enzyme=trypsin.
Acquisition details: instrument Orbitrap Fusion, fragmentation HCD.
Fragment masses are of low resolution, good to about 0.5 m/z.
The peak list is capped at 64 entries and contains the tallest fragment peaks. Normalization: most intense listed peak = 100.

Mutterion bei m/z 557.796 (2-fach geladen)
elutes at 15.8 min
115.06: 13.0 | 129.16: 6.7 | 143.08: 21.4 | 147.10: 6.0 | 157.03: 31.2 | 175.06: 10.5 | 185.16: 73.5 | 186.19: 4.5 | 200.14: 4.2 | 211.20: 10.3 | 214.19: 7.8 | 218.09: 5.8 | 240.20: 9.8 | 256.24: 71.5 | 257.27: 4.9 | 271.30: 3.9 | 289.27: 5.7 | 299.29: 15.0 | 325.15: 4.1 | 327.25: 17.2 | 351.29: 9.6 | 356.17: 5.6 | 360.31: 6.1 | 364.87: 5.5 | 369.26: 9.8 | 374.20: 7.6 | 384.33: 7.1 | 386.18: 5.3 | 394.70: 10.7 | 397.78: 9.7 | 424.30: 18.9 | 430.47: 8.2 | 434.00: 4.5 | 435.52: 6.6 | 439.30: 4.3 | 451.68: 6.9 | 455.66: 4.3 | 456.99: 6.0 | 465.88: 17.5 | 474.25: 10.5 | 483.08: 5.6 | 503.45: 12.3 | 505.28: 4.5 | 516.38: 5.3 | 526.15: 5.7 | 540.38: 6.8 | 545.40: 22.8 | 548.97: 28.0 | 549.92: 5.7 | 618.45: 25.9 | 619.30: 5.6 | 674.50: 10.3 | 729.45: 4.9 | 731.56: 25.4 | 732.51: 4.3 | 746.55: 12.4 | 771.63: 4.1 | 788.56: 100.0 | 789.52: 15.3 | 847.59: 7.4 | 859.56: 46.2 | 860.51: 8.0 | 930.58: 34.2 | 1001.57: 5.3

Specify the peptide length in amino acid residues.
13 amino acid residues.

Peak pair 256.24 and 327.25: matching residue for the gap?
Peak-to-peak difference 71.01; matches alanine (A), residue mass 71.04.

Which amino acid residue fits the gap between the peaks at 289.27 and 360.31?
The spacing of 71.04 matches alanine (A), whose residue mass is 71.04.

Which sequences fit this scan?
LAAAGGEANAAAK - very high

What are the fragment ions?
y1-H2O 129.16
y1 147.10
a2 157.03
b2 185.16
y2-H2O 200.14
y2 218.09
b3 256.24
y3-H2O 271.30
y3 289.27
a4 299.29
b4 327.25
y4 360.31
b5 384.33
y9 2+ 394.70
y10 2+ 430.47
y11 2+ 465.88
y5 474.25
y6 545.40
parent-H2O 2+ 548.97
y7 674.50
y8 731.56
y8 M+1 732.51
y9 788.56
y9 M+1 789.52
y10 859.56
y10 M+1 860.51
y11 930.58
y12 1001.57

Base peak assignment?
You are looking at y9 at m/z 788.56, which corresponds to the last 9 residues (GGEANAAAK), charge 1+.

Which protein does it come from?
Ammonium transporter (amtB, A0A1P8QV61), residues 209 to 221.

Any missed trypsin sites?
No missed cleavages.

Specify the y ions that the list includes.
y1, y2, y3, y4, y5, y6, y7, y8, y9, y10, y11 and y12.